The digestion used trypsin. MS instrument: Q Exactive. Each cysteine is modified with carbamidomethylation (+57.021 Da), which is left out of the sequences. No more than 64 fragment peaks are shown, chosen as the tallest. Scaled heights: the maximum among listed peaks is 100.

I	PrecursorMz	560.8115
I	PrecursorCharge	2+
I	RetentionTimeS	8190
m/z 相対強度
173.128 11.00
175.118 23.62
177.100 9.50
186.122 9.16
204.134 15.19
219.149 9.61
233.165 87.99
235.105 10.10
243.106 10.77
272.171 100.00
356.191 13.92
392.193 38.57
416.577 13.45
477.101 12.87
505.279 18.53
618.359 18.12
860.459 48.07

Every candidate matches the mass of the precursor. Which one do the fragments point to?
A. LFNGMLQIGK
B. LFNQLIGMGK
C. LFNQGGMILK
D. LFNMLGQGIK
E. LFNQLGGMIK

B.

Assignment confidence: high
Fragment annotation: a2 = 233.165 | y8 = 860.459 | y4 = 392.193 | y5 = 505.279 | y6 = 618.359 | y2 = 204.134 | int. NQL = 356.191 | int. NQ = 243.106 | y2-H2O = 186.122